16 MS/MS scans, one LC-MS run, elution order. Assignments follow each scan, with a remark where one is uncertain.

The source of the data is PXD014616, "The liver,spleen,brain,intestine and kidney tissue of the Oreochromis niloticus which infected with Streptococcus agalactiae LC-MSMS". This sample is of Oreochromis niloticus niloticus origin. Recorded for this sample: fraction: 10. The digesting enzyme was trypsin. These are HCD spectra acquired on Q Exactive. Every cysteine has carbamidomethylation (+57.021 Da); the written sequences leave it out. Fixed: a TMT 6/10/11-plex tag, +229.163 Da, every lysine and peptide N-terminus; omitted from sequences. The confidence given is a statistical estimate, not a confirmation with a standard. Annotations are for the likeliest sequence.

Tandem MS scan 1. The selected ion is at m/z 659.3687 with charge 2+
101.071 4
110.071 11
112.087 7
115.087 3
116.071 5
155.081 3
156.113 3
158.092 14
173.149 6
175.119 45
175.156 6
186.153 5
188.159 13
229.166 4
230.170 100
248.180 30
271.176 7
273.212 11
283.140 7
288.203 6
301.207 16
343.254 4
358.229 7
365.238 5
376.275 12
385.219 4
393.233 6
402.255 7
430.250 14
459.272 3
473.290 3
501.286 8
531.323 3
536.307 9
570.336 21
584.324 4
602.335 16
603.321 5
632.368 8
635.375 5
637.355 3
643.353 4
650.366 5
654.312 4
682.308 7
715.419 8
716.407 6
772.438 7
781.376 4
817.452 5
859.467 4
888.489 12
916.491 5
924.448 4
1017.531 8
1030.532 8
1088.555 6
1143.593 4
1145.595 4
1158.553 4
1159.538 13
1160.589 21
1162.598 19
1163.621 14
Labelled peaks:
175.119  y1 +R
288.203  y2 +L
603.321  y6
716.407  y7 +L
817.452  y8 +T
888.489  y9 +A
1017.531  y10 +E
301.207  b1 +A
430.250  b2 +E
501.286  b3 +A
602.335  b4 +T
715.419  b5 +L
772.438  b6 +G
859.467  b7 +S
916.491  b8 +G
1030.532  b9 +N
158.092  y1-NH3
271.176  y2-NH3
385.219  y3-NH3
584.324  b4-H2O
273.212  a1
402.255  a2
473.290  a3
650.366  prec-H2O++
112.087  Imm-R-NH3
230.170  intact tag
Rank 1: AEATLGSGNLR (near certain, 99%)
Bonds covered: 10 of 10 | Precursor neutral mass: 1316.723 Da

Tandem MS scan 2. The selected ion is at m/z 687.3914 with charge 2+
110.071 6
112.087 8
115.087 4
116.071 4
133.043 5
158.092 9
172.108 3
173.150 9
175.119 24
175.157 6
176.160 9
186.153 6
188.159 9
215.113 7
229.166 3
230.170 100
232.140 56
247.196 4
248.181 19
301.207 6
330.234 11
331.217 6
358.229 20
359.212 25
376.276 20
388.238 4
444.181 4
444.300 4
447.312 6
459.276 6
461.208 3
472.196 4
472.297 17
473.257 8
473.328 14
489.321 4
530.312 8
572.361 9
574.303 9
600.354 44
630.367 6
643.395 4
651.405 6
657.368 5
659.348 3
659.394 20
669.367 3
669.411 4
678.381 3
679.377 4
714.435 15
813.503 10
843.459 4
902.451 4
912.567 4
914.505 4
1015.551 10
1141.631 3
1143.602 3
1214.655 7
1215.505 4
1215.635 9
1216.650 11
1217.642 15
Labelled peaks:
175.119  y1 +R
232.140  y2 +G
461.208  y5 +GGD
659.348  y7 +VV
843.459  y9 +AL
914.505  y10 +A
1015.551  y11 +T
358.229  b1 +Q
459.276  b2 +T
530.312  b3 +A
714.435  b5 +AL
813.503  b6 +V
912.567  b7 +V
1141.631  b10 +GGD
158.092  y1-NH3
215.113  y2-NH3
444.181  y5-NH3
330.234  a1
678.381  prec-NH3++
112.087  Imm-R-NH3
230.170  intact tag
Rank 1: QTAALVVGGDGR via the M+1 peak (near certain, 99%)
Bonds covered: 8 of 11 | Organism: Oreochromis niloticus | Precursor neutral mass: 1372.768 Da (M+1 peak)

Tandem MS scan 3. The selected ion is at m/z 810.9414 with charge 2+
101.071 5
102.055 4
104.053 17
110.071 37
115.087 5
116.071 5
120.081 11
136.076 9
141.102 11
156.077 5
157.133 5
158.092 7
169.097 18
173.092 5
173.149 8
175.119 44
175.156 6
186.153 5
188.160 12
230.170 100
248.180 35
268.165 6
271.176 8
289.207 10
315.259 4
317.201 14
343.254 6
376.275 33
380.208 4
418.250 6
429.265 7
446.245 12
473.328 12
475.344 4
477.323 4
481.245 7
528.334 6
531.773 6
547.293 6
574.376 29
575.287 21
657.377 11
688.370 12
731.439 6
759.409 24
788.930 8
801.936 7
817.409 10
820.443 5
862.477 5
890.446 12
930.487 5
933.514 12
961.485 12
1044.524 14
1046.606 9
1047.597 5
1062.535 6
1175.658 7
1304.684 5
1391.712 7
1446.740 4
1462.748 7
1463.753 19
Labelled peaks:
175.119  y1 +R
731.439  y7
862.477  y8 +M
933.514  y9 +A
1046.606  y10 +I
1304.684  y12 +EE
317.201  b1 +S
446.245  b2 +E
575.287  b3 +E
688.370  b4 +I
759.409  b5 +A
890.446  b6 +M
961.485  b7 +A
1062.535  b8 +T
158.092  y1-NH3
271.176  y2-NH3
1044.524  b8-H2O
289.207  a1
418.250  a2
547.293  a3
801.936  prec-H2O++
102.055  Imm-E
104.053  Imm-M
230.170  intact tag
Rank 1: SEEIAMATVTALR (near certain, 99%)
Bonds covered: 9 of 12 | Organism: Oreochromis niloticus | Precursor neutral mass: 1619.868 Da

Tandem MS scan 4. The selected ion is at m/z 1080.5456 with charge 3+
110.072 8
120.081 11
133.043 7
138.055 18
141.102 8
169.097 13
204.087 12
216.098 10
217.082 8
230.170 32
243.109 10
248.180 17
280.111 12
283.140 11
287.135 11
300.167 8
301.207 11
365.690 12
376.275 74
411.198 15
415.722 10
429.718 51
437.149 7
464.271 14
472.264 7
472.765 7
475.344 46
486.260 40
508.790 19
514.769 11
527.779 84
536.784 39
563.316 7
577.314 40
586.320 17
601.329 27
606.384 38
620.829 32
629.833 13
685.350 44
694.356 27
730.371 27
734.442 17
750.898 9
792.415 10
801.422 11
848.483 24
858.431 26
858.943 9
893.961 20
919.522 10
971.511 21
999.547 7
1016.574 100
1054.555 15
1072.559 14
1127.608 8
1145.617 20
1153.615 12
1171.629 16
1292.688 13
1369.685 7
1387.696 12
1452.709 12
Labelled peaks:
376.275  y1 +K
475.344  y2 +V
606.384  y3 +M
734.442  y4 +Q
848.483  y5 +N
919.522  y6 +A
1016.574  y7 +P
508.790  y7++
1145.617  y8 +E
1292.688  y9 +F
1452.709  y10 +C
301.207  b1 +A
464.271  b2 +Y
601.329  b3 +H
730.371  b4 +E
365.690  b4++
858.431  b5 +Q
429.718  b5++
971.511  b6 +L
486.260  b6++
1072.559  b7 +T
536.784  b7++
1171.629  b8 +V
586.320  b8++
629.833  b9++ +S
1387.696  b10 +E
694.356  b10++
750.898  b11++ +I
801.422  b12++ +T
893.961  b14++ +NA
999.547  y7-NH3
1127.608  y8-H2O
1054.555  b7-H2O
527.779  b7-H2O++
1153.615  b8-H2O
577.314  b8-H2O++
620.829  b9-H2O++
1369.685  b10-H2O
685.350  b10-H2O++
792.415  b12-H2O++
141.102  PA-CO internal
169.097  PA internal
216.098  TN internal
217.082  SE internal
243.109  NQ internal
283.140  PAN internal
287.135  TNA internal
411.198  PANQ internal
437.149  CFE internal
110.072  Imm-H
120.081  Imm-F
133.043  Imm-C(cam)
230.170  intact tag
Rank 1: AYHEQLTVSEITNACFEPANQMVK via the M+1 peak (near certain, 98%)
Bonds covered: 22 of 23 | Precursor neutral mass: 3238.615 Da (M+1 peak)

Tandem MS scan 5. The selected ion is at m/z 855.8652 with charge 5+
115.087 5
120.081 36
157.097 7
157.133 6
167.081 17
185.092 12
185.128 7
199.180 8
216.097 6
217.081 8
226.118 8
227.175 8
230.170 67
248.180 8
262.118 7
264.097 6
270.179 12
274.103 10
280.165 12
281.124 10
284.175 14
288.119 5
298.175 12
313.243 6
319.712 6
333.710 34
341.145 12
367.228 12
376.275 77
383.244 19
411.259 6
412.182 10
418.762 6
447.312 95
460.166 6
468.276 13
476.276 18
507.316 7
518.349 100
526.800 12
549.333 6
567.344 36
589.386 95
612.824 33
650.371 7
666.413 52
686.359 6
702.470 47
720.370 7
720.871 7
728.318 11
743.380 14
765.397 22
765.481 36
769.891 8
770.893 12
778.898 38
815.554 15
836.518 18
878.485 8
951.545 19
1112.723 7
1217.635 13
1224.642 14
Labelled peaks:
376.275  y1 +K
447.312  y2 +A
518.349  y3 +A
589.386  y4 +A
702.470  y5 +L
815.554  y6 +I
1112.723  y9 +PSL
367.228  b1 +H
468.276  b2 +T
567.344  b3 +V
284.175  b3++
666.413  b4 +V
333.710  b4++
765.481  b5 +V
383.244  b5++
836.518  b6 +A
418.762  b6++
951.545  b7 +D
476.276  b7++
526.800  b8++ +T
1224.642  b10 +GD
612.824  b10++
686.359  b11++ +F
743.380  b12++ +N
778.898  b13++ +A
1217.635  b18++
549.333  b3-H2O
769.891  b13-H2O++
157.097  PS-CO internal
157.133  AI-CO internal
167.081  PS-H2O internal
185.092  PS internal
185.128  AI internal
199.180  LI-CO internal
216.097  TN internal
217.081  DT internal
226.118  PQ internal
227.175  LI internal
262.118  FN internal
270.179  VVA internal
274.103  DTG internal
280.165  PSL-H2O internal
288.119  ADT internal
298.175  PSL internal
341.145  PQD internal
411.259  PSLI internal
412.182  PQDA internal
650.371  EYK internal
765.397  DEYK internal
120.081  Imm-F
230.170  intact tag
Rank 1: HTVVVADTGDFNAIDEYKPQDATTNPSLILAAAK via the M+2 peak (very likely, 90%); alternatively HTVVVADTGDFNAIDEYKPQDATTN(+0.98)PSLILAAAK via the M+1 peak (long shot, 5%)
Bonds covered: 20 of 33 | Organism: Oreochromis niloticus | Precursor neutral mass: 4274.290 Da (M+2 peak)

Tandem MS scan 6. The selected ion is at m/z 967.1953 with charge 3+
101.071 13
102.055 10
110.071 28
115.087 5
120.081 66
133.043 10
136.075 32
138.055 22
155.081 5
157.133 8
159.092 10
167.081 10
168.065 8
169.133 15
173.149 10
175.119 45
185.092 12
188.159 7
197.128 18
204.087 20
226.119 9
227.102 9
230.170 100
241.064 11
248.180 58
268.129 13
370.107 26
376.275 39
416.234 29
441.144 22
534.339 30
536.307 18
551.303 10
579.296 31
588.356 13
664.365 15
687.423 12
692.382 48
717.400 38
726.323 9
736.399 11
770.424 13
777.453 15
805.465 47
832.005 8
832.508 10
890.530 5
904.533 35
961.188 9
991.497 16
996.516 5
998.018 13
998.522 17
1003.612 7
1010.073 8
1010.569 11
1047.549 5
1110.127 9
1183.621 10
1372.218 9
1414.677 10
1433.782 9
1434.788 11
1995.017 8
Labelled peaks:
175.119  y1 +R
534.339  y4 +FVL
736.399  y6 +SD
1433.782  y10
717.400  y10++
998.018  y15++
1047.549  y16++ +V
416.234  b2 +GE
579.296  b3 +Y
692.382  b4 +I
805.465  b5 +I
904.533  b6 +V
551.303  a3
961.188  prec-NH3+++
102.055  Imm-E
120.081  Imm-F
136.075  Imm-Y
230.170  intact tag
998.522  y15++ isotope
1434.788  y10 isotope
Rank 1: GEYIIVPSTFEPNKESDFVLR via the M+1 peak (very likely, 90%)
Bonds covered: 9 of 20 | Organism: Oreochromis niloticus | Precursor neutral mass: 2898.564 Da (M+1 peak)

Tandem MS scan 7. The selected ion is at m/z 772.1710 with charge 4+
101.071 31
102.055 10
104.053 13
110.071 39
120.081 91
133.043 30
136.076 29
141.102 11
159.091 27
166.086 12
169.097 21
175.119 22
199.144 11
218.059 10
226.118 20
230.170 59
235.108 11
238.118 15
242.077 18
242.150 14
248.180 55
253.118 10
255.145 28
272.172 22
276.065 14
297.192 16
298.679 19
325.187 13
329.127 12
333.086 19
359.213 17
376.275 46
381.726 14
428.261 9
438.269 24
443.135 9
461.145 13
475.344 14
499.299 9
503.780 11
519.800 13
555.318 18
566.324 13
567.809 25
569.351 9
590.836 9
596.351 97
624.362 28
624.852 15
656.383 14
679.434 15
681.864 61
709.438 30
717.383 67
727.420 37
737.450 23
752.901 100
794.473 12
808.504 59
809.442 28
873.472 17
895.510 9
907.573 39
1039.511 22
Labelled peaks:
175.119  y1 +R
272.172  y2 +P
428.261  y4 +GV
499.299  y5 +A
596.351  y6 +P
298.679  y6++
709.438  y7 +I
808.504  y8 +V
907.573  y9 +V
624.362  b4
737.450  b5 +I
794.473  b6 +G
503.780  b8++ +PD
567.809  b9++ +Q
681.864  b11++ +LD
717.383  b12++ +A
752.901  b13++ +A
809.442  b14++ +L
873.472  b15++ +Q
1039.511  b18++ +GCD
255.145  y2-NH3
141.102  PA-CO internal
169.097  PA internal
199.144  VV internal
218.059  GC internal
226.118  PAG internal
242.150  QL internal
276.065  CD internal
325.187  PAGV internal
333.086  GCD internal
461.145  QGCD internal
101.071  Imm-Q
110.071  Imm-H
133.043  Imm-C(cam)
230.170  intact tag
Rank 1: VTGHIGPDQLDAALQGCDVVVIPAGVPR via the M+2 peak (near certain, 99%)
Bonds covered: 19 of 27 | Organism: Oreochromis niloticus | Precursor neutral mass: 3084.655 Da (M+2 peak)

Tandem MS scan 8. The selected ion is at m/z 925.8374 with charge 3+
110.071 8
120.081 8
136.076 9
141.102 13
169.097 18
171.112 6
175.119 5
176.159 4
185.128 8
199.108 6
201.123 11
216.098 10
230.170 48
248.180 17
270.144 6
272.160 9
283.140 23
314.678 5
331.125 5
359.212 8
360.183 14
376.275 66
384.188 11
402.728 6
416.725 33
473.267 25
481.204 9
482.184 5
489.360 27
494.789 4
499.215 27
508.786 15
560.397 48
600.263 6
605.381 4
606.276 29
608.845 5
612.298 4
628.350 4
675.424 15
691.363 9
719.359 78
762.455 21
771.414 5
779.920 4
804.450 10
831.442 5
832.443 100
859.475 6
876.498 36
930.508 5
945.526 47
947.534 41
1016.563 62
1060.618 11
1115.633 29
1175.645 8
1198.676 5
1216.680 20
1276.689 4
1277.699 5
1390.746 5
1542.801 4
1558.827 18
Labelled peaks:
376.275  y1 +K
489.360  y2 +L
560.397  y3 +A
675.424  y4 +D
762.455  y5 +S
876.498  y6 +N
947.534  y7 +A
1060.618  y8 +L
1175.645  y9 +D
1276.689  y10 +T
1390.746  y11 +N
1558.827  y13 +PA
779.920  y13++
359.212  b1 +E
606.276  b3 +SC
719.359  b4 +L
832.443  b5 +I
945.526  b6 +L
1016.563  b7 +A
1115.633  b8 +V
1216.680  b9 +T
859.475  y6-NH3
930.508  y7-NH3
1198.676  b9-H2O
691.363  a4
804.450  a5
141.102  PA-CO internal
169.097  PA internal
171.112  AV internal
185.128  LA internal
199.108  TP internal
201.123  VT internal
216.098  NT internal
270.144  TPA internal
272.160  AVT internal
283.140  PAN internal
331.125  NTD internal
384.188  TPAN internal
499.215  PANTD internal
612.298  PANTDL internal
230.170  intact tag
1277.699  y10 isotope
Rank 1: ESCLILAVTPANTDLANSDALK via the M+1 peak (near certain, 99%)
Bonds covered: 19 of 21 | Precursor neutral mass: 2774.490 Da (M+1 peak)

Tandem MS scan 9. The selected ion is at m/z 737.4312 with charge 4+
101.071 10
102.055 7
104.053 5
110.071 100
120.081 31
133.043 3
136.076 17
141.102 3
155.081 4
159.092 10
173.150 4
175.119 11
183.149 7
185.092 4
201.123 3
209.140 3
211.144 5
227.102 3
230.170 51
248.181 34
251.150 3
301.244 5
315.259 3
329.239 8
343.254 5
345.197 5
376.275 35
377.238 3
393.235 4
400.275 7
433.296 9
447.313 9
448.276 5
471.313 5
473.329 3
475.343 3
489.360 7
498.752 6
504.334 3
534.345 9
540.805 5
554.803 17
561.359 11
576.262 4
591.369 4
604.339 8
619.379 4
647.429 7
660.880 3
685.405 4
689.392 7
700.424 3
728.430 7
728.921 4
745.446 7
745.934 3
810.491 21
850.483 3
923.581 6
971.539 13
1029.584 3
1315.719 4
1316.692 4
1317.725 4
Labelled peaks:
376.275  y1 +K
447.313  y2 +A
534.345  y3 +S
647.429  y4 +L
810.491  y5 +Y
923.581  y6 +I
728.430  y11++
377.238  b1 +F
448.276  b2 +A
561.359  b3 +L
745.446  b5 +PS
971.539  b7 +PE
554.803  b8++ +H
604.339  b9++ +V
660.880  b10++ +L
689.392  b11++ +G
745.934  b12++ +L
183.149  LP-CO internal
185.092  PS internal
201.123  LS internal
211.144  LP internal
227.102  PE internal
251.150  HI internal
101.071  Imm-Q
102.055  Imm-E
110.071  Imm-H
120.081  Imm-F
136.076  Imm-Y
230.170  intact tag
Rank 1: FALPSPEHVLGLPIGQHIYLSAK via the M+1 peak (near certain, 98%)
Bonds covered: 16 of 22 | Organism: Oreochromis niloticus | Precursor neutral mass: 2945.696 Da (M+1 peak)

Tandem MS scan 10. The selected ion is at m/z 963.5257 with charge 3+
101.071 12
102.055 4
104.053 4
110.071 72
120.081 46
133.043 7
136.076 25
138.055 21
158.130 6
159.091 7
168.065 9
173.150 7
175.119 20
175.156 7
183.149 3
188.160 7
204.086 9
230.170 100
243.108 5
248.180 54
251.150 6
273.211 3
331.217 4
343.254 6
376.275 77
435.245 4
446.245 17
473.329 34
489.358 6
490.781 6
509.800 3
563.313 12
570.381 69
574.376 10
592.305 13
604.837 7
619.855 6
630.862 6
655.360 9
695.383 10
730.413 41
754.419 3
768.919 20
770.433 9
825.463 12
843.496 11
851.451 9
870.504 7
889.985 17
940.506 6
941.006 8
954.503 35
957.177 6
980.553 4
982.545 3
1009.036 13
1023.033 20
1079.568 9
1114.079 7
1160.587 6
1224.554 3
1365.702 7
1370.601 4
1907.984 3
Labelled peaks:
376.275  y1 +K
473.329  y2 +P
570.381  y3 +P
730.413  y4 +C
843.496  y5 +L
980.553  y6 +H
490.781  y6++
331.217  b1 +T
446.245  b2 +D
509.800  b5++ +TNK
630.862  b7++ +IE
695.383  b8++ +E
768.919  b9++ +F
825.463  b10++ +L
889.985  b11++ +E
1907.984  b12 +E
954.503  b12++
1023.033  b13++ +H
1079.568  b14++ +L
957.177  prec-H2O+++
251.150  HL internal
102.055  Imm-E
110.071  Imm-H
120.081  Imm-F
133.043  Imm-C(cam)
230.170  intact tag
Rank 1: TDTNKIEEFLEEHLCPPK via the M+1 peak (near certain, 99%)
Bonds covered: 14 of 17 | Organism: Oreochromis niloticus | Precursor neutral mass: 2887.555 Da (M+1 peak)

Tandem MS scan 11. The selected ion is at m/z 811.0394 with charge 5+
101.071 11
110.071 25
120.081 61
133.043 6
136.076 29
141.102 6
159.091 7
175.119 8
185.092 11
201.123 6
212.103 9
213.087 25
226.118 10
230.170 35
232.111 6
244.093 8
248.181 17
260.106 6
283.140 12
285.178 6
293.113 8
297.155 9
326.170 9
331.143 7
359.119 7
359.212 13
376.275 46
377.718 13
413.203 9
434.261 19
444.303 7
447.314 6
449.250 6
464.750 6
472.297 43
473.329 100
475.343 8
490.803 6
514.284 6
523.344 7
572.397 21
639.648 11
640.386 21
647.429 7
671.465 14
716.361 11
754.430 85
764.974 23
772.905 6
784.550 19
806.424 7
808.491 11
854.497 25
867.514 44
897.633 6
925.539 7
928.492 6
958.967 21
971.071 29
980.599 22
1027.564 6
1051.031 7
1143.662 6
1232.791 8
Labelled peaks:
376.275  y1 +K
473.329  y2 +P
572.397  y3 +V
671.465  y4 +V
784.550  y5 +L
897.633  y6 +I
1232.791  y9 +PTH
764.974  y12++ +PQA
808.491  y13++ +S
971.071  y16++ +PDI
359.212  b1 +E
472.297  b2 +I
640.386  b4 +PA
754.430  b5 +N
867.514  b6 +L
980.599  b7 +I
1143.662  b8 +Y
444.303  a2
185.092  SP internal
201.123  IS internal
213.087  PD internal
226.118  PQ internal
232.111  CV-CO internal
244.093  DQ internal
260.106  CV internal
283.140  PAN internal
293.113  YE internal
297.155  PQA internal
326.170  PDI internal
331.143  CVA internal
359.119  DDQ internal
413.203  PDIS internal
449.250  PTHI internal
101.071  Imm-Q
110.071  Imm-H
120.081  Imm-F
133.043  Imm-C(cam)
136.076  Imm-Y
230.170  intact tag
Rank 1: EIPANLIYEDDQCVAFPDISPQAPTHILVVPK via the M+3 peak (near certain, 98%)
Bonds covered: 17 of 31 | Organism: Oreochromis niloticus | Precursor neutral mass: 4050.161 Da (M+3 peak)

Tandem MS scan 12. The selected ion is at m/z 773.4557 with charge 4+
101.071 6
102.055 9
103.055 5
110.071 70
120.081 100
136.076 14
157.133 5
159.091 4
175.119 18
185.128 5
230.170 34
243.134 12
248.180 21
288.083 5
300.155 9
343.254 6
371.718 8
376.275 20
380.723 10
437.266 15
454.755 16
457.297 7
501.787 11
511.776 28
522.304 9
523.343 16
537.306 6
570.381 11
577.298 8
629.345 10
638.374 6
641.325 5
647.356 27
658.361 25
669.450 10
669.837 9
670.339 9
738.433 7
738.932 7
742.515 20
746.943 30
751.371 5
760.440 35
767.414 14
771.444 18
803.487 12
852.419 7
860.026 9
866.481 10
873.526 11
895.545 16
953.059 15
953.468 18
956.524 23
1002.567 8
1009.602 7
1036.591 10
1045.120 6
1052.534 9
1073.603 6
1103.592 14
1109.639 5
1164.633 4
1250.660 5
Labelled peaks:
175.119  y1 +R
742.515  y4 +KPL
746.943  y11++
803.487  y12++ +L
860.026  y13++ +I
895.545  y14++ +A
953.059  y15++ +D
1009.602  y16++ +L
1045.120  y17++ +A
1109.639  y18++ +E
647.356  b5
760.440  b6 +L
873.526  b7 +L
1002.567  b8 +E
1073.603  b9 +A
738.433  y11-NH3++
629.345  b5-H2O
300.155  ALD internal
102.055  Imm-E
230.170  intact tag
738.932  y11-NH3++ isotope
Rank 1: ASGTTLLEALDAILPPSRPTDKPLR (near certain, 99%)
Bonds covered: 12 of 24 | Precursor neutral mass: 3089.794 Da

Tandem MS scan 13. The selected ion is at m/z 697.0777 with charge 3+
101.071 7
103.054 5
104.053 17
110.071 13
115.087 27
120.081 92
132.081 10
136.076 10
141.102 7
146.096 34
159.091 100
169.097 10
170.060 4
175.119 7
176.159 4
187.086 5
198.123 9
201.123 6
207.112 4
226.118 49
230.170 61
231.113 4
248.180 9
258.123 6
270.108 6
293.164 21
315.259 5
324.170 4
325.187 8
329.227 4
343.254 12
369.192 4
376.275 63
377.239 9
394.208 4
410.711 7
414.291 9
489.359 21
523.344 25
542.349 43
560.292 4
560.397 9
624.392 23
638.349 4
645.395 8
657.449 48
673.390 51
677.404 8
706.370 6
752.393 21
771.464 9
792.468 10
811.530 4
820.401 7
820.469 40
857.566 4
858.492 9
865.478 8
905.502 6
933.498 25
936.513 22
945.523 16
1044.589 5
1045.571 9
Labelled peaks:
376.275  y1 +K
489.359  y2 +I
560.397  y3 +A
657.449  y4 +P
329.227  y4++
857.566  y6 +SL
377.239  b1 +F
706.370  b4 +NTN
933.498  b6 +NL
905.502  a6
120.081  Imm-F
159.091  Imm-W
230.170  intact tag
Rank 1: FNTNNLWISLPAIK (near certain, 99%)
Bonds covered: 8 of 13 | Organism: Oreochromis niloticus | Precursor neutral mass: 2088.211 Da

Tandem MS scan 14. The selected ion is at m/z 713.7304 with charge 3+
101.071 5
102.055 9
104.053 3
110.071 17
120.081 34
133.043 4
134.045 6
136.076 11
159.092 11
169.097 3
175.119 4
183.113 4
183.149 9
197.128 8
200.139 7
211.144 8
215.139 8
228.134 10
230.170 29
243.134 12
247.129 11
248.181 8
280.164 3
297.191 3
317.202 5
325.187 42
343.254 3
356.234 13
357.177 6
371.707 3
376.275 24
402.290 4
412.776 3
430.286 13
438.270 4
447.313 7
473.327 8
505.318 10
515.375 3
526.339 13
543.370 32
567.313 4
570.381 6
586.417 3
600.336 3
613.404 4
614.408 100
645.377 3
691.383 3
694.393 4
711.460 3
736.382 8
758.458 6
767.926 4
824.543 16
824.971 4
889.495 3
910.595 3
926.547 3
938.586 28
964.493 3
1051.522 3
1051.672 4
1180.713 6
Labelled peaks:
376.275  y1 +K
505.318  y2 +E
736.382  b5
964.493  b7 +ID
1051.522  b8 +S
102.055  Imm-E
120.081  Imm-F
230.170  intact tag
Rank 1: ANSSFIDSLIENIEK via the M+1 peak (toss-up, 55%); alternatively anything else (toss-up, 45%)
Precursor neutral mass: 2138.169 Da (M+1 peak)

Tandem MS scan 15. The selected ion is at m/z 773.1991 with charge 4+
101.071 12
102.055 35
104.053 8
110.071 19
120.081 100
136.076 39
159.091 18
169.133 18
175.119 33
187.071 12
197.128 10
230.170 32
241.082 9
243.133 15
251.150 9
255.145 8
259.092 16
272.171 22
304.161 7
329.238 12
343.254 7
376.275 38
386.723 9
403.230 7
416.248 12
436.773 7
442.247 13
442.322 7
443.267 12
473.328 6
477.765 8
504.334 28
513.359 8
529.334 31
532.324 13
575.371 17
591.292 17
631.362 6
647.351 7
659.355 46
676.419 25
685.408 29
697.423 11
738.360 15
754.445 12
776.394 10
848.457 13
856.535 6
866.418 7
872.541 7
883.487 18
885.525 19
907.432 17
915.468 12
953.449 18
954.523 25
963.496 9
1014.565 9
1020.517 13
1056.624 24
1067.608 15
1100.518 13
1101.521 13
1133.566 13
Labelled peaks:
376.275  y1 +K
504.334  y2 +Q
575.371  y3 +A
676.419  y4 +T
872.541  y6 +PV
436.773  y6++
1056.624  y8 +PS
416.248  b1 +W
529.334  b2 +L
697.423  b4 +PA
754.445  b5 +G
883.487  b6 +E
954.523  b7 +A
1067.608  b8 +L
101.071  Imm-Q
102.055  Imm-E
104.053  Imm-M
110.071  Imm-H
159.091  Imm-W
230.170  intact tag
Rank 1: WLPAGEALLQM(+15.99)ITIHLPSPVTAQK via the M+1 peak (very likely, 95%)
Bonds covered: 13 of 23 | Organism: Oreochromis niloticus | Precursor neutral mass: 3088.767 Da (M+1 peak)

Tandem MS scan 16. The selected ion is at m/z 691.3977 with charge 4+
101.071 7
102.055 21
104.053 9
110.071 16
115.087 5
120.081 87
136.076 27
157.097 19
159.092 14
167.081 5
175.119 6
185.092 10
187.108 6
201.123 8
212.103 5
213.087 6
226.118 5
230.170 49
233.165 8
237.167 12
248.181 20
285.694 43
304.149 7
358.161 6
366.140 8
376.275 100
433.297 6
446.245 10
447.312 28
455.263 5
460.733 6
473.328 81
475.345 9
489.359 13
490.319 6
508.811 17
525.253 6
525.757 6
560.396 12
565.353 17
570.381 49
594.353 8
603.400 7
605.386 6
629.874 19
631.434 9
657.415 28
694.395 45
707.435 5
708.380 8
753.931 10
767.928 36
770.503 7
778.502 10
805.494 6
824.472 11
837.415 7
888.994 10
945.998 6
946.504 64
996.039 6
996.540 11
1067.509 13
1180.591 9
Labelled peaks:
376.275  y1 +K
473.328  y2 +P
237.167  y2++
570.381  y3 +P
285.694  y3++
657.415  y4 +S
770.503  y5 +L
446.245  b2 +TD
508.811  b5++ +VNK
565.353  b6++ +I
629.874  b7++ +E
694.395  b8++ +E
767.928  b9++ +F
824.472  b10++ +L
888.994  b11++ +E
946.504  b12++ +D
996.039  b13++ +V
157.097  SP-CO internal
167.081  SP-H2O internal
185.092  SP internal
201.123  LS internal
358.161  LED internal
102.055  Imm-E
120.081  Imm-F
230.170  intact tag
996.540  b13++ isotope
Rank 1: TDVNKIEEFLEDVLSPPK via the M+2 peak (near certain, 99%)
Bonds covered: 14 of 17 | Organism: Oreochromis niloticus | Precursor neutral mass: 2761.562 Da (M+2 peak)